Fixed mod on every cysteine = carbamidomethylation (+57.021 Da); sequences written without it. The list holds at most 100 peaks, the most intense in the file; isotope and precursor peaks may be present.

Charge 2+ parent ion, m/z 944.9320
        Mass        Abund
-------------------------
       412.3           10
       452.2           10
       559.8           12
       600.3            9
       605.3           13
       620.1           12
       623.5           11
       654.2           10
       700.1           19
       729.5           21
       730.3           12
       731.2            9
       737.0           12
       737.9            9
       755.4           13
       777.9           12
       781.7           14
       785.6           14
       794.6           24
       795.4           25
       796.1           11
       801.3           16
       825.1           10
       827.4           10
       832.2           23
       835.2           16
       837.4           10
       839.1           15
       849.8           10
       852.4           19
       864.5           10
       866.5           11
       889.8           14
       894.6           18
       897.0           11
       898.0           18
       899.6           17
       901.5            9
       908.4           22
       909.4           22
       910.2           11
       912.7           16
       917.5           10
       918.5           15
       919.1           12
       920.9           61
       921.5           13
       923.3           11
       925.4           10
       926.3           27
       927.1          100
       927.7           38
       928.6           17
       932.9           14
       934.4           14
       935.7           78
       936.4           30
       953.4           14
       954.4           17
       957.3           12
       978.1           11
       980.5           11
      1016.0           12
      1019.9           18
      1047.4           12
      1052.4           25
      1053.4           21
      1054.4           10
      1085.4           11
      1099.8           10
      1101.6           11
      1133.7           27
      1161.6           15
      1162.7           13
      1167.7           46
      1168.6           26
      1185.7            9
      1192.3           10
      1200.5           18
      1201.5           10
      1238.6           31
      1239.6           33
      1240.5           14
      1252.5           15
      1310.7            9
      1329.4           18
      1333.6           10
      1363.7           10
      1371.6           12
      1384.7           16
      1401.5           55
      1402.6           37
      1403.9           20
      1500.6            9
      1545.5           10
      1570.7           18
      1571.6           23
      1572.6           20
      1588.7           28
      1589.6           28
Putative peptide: EGDSVYADVSEHALDGPK [99%]
Molecular formula: C80H121N21O32 | Theoretical neutral mass: 1887.8487 Da | Precursor error: +0.4 ppm | Matched intensity: 27% | Cleavages seen: 10 of 17 | Source protein: Enoyl reductase (ER) domain-containing protein (KP509_05G034600, A0A8T2UMV8) | Location: 171-188 | Organism: Ceratopteris richardii | Neutral mass: 1887.849 Da | Residues whose order the peaks leave open: E1-D3, E11-H12, A13-D15, G16-K18
Fragment matches: 600.3 y6+, 866.5 y8+, 953.4 y9+, 1052.4 y10+, 1167.7 y11+, 1238.6 y12+, 1401.5 y13+, 1500.6 y14+, 794.6 y15++, 837.4 b8+, 1588.7 b15+, 918.5 b9-H2O+, 1570.7 b15-H2O+ or y15-NH3+, 935.7 prec-H2O++, 1053.4 y10+ isotope, 1168.6 y11+ isotope, 1402.6 y13+ isotope, 1589.6 b15+ isotope

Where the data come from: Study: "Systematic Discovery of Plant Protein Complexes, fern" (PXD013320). Biological source: Ceratopteris richardii. Conditions of this sample: run type: fraction series; material: frond extract; extract: native extract, size exclusion chromatography. The protease used was trypsin. Analysis was carried out on Orbitrap Fusion. Low-resolution MS/MS; allow 0.5 m/z on fragment masses.